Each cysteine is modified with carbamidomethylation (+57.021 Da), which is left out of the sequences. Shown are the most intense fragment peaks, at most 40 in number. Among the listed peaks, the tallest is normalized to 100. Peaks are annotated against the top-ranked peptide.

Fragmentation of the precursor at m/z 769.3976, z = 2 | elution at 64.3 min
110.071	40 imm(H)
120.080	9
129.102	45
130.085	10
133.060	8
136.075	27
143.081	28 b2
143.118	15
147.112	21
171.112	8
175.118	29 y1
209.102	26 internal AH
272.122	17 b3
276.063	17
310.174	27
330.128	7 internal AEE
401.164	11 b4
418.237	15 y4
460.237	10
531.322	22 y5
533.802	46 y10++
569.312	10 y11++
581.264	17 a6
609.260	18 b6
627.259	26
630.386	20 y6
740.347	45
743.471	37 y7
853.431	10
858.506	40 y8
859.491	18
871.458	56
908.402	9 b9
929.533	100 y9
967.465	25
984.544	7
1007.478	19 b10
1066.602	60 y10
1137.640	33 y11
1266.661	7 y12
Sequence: AAEEAHADLVIVGSR
Match probability: 99%
Next best: none
Mods: none; Elemental formula: C65H108N20O23; Protein match: UspA domain-containing protein (MEDL_14608, A0A8S3QYF4); Protein positions: 115-129; Order not fixed by the main ion series: V12-S14

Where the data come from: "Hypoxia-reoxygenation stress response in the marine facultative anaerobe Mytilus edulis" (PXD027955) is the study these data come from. Sample origin: Mytilus edulis. Peptides were produced with trypsin as the protease. The instrument in this experiment was Q Exactive.